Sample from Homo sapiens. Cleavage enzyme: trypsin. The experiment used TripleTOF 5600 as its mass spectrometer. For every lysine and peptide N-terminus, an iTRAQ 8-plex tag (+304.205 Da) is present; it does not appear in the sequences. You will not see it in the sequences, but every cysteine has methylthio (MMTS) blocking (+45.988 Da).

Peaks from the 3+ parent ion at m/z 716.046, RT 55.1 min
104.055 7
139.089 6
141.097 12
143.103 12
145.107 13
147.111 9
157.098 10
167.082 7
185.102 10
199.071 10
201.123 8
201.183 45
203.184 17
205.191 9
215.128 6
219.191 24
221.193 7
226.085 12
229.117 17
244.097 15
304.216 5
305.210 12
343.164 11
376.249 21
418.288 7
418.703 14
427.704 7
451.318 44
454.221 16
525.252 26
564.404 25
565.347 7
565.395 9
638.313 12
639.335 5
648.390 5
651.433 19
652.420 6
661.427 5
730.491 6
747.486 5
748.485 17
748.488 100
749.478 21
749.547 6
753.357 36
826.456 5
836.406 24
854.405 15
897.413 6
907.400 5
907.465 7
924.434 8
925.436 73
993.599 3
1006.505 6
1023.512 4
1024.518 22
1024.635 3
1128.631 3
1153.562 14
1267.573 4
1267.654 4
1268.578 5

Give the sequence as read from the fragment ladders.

The 3+ precursor at m/z 716.046 corresponds to a neutral mass of 2145.116 Da.

For the y series, read from the C-terminus and start from water plus a proton (19.018):
y1 451.318: +432.300 = K(+304.21)
y2 564.404: +113.086 = L/I
y3 651.433: +87.029 = S
y4 748.488: +97.055 = P
MH+ exceeds the last y ion by 1397.64, corresponding to an open gap

b ladder as read from the N-terminus, with a proton (1.007) as the base:
b1 376.249: +375.242 = A with the terminal +304.21
b2 525.252: +149.003 = C(+45.99)
b4 753.357: +228.105 = a gap that fits D + L/I, or E + V, or M + P, or N + N (order open)
b5 854.405: +101.048 = T
b6 925.436: +71.031 = A
b7 1024.518: +99.082 = V
b8 1153.562: +129.044 = E

From b 1153.562, y 748.488 and the neutral mass: 245.08 = a gap that fits M + N (order open)

Sequence with mass gaps: AC{228.105}TAVE{245.08}PSLK. Read L as L or I.

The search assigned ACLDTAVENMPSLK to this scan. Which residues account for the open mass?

228.105 Da is LD, whose residues add up to 228.111.
245.08 Da is NM, whose residues add up to 245.083.
Peptide mass: 2145.109 Da (calculated).

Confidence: 0.99
Fragment assignments: 451.318: y1, 564.404: y2, 651.433: y3, 748.488: y4, 376.249: b1, 525.252: b2, 753.357: b4, 854.405: b5, 925.436: b6, 1024.518: b7, 1153.562: b8, 836.406: b5-H2O, 1006.505: b7-H2O, 201.123: int(SL), 229.117: int(LD), 104.055: Imm-M